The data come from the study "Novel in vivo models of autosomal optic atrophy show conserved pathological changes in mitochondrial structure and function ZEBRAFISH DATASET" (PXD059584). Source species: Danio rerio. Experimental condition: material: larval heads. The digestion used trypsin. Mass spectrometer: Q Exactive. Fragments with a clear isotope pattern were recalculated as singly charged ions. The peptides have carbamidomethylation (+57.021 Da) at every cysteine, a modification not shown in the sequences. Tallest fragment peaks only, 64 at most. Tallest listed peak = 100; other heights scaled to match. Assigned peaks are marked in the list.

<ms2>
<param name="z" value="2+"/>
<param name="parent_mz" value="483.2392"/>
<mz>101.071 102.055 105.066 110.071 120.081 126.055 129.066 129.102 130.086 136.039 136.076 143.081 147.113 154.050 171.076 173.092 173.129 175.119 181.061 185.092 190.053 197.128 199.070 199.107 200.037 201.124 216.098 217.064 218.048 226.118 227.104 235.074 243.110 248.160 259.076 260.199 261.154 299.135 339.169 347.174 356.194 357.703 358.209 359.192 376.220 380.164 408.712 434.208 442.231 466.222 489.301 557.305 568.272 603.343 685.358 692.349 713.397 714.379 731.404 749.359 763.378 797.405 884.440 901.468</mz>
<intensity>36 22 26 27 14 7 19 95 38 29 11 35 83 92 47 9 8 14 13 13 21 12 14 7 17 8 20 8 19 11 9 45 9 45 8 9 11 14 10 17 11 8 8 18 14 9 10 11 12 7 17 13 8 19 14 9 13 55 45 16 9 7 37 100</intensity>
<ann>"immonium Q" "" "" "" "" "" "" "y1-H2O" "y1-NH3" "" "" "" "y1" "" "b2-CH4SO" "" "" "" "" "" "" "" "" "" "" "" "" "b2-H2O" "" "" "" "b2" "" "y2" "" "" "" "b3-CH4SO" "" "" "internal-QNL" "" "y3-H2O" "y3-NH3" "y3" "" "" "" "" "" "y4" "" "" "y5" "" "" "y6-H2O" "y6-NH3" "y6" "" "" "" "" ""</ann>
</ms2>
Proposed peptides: {"SM[+15.9949]QNLQTK": "very high"}
Mods: oxidation on M2; Measured neutral mass: 964.464 Da; Order not shown by the fragments: S1-M2